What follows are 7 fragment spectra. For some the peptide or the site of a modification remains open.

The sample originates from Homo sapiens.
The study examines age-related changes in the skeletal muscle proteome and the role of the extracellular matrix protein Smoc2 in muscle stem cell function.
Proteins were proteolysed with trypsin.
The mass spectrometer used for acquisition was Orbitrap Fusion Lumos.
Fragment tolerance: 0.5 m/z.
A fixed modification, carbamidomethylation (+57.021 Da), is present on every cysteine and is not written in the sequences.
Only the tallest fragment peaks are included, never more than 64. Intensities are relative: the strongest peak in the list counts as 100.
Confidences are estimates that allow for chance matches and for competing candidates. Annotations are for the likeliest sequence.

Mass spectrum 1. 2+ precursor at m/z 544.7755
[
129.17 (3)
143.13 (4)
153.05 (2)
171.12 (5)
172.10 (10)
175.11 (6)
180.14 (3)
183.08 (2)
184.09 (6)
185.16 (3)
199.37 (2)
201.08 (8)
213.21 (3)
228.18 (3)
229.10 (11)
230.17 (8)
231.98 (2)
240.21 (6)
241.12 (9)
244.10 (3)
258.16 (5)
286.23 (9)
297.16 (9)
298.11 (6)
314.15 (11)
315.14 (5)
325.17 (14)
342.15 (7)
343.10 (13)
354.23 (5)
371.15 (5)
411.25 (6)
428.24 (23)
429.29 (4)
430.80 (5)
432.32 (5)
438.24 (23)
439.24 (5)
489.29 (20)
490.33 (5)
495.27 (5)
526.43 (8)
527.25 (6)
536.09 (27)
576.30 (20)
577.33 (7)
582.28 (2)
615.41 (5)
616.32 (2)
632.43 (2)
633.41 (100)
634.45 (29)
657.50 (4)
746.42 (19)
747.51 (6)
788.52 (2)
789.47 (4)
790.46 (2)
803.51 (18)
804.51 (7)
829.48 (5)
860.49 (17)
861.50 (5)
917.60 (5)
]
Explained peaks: y1 (175.11); y3 (432.32); y5 (632.43); b2 (171.12); b3 (228.18); b5 (342.15); y5-NH3 (615.41); b2-H2O (153.05); a2 (143.13); y2-NH3 or a5 (314.15); prec-H2O²⁺ (536.09); y5-NH3 M+1 (616.32)
Best match: [Acetyl]-AGGGGDLSTRR
Assignment confidence: 0.90
Bonds covered: 6 of 10 | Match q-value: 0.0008 | Order not fixed by the main ion series: A1-G2, L7-S8, T9-R10

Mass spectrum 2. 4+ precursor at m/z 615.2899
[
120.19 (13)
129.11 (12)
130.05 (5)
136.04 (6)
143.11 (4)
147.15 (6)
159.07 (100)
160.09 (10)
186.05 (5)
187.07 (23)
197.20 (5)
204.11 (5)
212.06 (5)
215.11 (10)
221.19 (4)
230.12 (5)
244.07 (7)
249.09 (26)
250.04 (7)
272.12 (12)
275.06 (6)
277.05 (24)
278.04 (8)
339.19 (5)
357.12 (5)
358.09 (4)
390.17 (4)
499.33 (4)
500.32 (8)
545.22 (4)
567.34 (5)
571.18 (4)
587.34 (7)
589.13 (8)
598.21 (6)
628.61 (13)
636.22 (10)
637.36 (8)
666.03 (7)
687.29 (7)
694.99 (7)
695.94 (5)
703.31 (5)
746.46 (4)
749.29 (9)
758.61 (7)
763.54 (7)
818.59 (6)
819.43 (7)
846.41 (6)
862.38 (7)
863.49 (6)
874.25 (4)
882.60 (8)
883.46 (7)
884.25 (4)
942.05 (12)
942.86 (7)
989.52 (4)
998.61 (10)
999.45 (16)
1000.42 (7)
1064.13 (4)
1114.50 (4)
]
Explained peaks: y1 (147.15); y2 (204.11); y3 (275.06); y8 (763.54); y1-H2O (129.11); y2-NH3 (187.07); y10-NH3 (989.52); y13-H2O²⁺ (628.61); b2-H2O (215.11); b9 or b19²⁺ (999.45)
Best match: MTMEKGM[Oxidation]SSGEGLPSRSSQVSAGK
Assignment confidence: 0.65
Next best: M[Oxidation]TMEKGMSSGEGLPSRSSQVSAGK, probability 0.15; MTM[Oxidation]EKGMSSGEGLPSRSSQVSAGK, probability 0.10
The fragments leave the site open.

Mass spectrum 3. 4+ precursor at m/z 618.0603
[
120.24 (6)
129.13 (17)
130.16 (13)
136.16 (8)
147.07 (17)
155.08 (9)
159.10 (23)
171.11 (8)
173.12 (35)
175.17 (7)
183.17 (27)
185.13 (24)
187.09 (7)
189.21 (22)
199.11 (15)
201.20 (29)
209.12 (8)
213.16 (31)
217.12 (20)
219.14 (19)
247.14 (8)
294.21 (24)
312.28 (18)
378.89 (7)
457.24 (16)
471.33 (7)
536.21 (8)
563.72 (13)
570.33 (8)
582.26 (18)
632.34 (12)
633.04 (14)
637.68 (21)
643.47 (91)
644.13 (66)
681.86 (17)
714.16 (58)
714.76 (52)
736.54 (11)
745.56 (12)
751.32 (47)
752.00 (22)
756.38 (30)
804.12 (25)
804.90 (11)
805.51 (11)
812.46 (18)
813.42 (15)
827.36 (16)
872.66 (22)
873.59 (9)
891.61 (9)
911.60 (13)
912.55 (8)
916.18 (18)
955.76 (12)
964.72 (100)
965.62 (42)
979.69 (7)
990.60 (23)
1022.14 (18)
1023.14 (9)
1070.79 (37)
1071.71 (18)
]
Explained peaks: y1 (147.07); y2 (294.21); y3 (457.24); y4 (643.47); y12²⁺ (804.12); y13²⁺ (872.66); y13³⁺ (582.26); y14²⁺ (916.18); y15²⁺ (964.72); y16²⁺ (1022.14); y17²⁺ (1070.79); y17³⁺ (714.16); b2 (201.20); y1-H2O (129.13); b2-H2O (183.17); b3-H2O (312.28); a2 (173.12); immonium F (120.24); immonium Y (136.16); immonium W (159.10)
Best match: LSEPDPSHTLEERVVHWYFK
Assignment confidence: 0.99
Bonds covered: 11 of 19 | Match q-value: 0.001 | Order not fixed by the main ion series: L1-S2, T9-H16

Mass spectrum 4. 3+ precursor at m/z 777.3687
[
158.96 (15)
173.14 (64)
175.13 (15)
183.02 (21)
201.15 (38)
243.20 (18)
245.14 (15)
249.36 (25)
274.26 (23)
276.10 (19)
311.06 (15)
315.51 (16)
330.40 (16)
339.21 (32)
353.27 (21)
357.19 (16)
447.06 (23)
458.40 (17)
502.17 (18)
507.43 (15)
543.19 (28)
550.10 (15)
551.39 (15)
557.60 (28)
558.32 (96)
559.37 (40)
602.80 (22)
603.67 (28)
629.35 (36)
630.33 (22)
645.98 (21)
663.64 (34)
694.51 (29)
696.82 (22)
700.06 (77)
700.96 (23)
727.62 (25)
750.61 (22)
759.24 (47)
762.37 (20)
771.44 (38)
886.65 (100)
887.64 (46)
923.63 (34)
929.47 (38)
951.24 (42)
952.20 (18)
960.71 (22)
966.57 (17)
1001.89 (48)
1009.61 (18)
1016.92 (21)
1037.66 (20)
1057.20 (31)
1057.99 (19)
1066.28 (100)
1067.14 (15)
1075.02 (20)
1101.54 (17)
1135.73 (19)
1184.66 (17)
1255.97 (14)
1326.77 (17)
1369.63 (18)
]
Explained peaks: y1 (175.13); y7 (887.64); b2 (245.14); b8 (771.44); a3 (274.26); y14²⁺ or b16²⁺ (886.65)
Best match: DEGIGSPDIWEDEKAEDLRR
Assignment confidence: 0.99
Bonds covered: 4 of 19 | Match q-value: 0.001 | Order not fixed by the main ion series: D1-E2, G3-D8, I9-E13, K14-R19

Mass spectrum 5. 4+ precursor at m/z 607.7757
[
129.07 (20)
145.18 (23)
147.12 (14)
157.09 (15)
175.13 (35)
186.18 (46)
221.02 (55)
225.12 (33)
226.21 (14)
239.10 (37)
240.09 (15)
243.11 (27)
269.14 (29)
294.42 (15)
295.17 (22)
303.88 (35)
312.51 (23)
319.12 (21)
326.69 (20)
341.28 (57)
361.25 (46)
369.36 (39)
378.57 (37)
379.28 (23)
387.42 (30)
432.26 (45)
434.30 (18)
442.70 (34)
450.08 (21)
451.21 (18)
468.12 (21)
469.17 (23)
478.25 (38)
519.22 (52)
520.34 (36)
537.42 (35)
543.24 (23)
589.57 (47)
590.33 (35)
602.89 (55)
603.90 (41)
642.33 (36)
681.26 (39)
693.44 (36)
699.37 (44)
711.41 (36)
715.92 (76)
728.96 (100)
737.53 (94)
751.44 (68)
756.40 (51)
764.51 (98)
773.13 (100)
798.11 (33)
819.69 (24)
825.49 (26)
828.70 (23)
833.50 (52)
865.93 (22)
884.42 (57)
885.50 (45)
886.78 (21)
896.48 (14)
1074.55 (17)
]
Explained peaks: y1 (147.12); y4 (450.08); y7²⁺ (369.36); y13²⁺ (693.44); b3 (186.18); y1-H2O (129.07)
Best match: GGACSSFTTSSSPTIYSTSVTDSK
Assignment confidence: 0.90
Bonds covered: 5 of 23 | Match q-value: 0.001 | Order not fixed by the main ion series: G1-A3, C4-S11, S12-S17, T18-V20, T21-S23

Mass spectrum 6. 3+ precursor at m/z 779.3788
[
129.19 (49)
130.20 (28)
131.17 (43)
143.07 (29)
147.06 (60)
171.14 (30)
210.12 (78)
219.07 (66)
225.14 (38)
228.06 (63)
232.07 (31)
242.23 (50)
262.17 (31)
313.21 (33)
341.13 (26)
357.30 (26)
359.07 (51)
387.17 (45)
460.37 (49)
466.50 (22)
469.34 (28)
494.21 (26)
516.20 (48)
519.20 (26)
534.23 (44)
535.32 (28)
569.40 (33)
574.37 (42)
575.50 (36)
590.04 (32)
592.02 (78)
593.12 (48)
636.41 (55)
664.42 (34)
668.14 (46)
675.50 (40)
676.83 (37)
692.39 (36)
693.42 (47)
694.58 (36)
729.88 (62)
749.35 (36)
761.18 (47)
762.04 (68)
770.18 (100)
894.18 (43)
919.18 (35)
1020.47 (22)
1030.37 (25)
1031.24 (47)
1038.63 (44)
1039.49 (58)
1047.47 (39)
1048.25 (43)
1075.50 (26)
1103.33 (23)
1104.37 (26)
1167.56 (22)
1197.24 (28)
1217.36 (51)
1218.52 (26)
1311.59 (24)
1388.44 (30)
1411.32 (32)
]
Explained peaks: y1 (147.06); y2 (262.17); y3 (359.07); y4 (460.37); y9 (1047.47); y10 (1104.37); y12 (1388.44); y16²⁺ (919.18); b2 (242.23); y1-H2O (129.19); y3-H2O (341.13); y9-NH3 (1030.37)
Best match: LQQESTFLFHGNKTEDTPDK selected as M+1
Assignment confidence: 0.90
Bonds covered: 9 of 19 | Order not fixed by the main ion series: L1-Q2, Q3-E4, S5-L8, F9-H10, N12-D16

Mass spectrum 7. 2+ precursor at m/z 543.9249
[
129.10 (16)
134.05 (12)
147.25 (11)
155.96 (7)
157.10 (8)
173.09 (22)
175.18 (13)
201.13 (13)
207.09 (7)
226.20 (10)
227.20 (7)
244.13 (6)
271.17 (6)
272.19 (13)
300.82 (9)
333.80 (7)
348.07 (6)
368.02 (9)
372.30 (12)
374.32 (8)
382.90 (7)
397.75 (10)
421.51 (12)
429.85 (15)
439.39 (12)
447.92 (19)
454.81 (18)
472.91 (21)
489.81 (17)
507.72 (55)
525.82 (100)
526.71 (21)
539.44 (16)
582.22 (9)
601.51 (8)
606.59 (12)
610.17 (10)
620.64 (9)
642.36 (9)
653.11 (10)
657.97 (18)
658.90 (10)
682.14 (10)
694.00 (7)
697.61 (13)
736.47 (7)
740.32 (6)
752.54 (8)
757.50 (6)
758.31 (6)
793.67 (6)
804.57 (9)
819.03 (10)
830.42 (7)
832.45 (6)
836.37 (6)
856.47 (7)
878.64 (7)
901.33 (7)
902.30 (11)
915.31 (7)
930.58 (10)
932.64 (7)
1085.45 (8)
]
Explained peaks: none
Best match: none found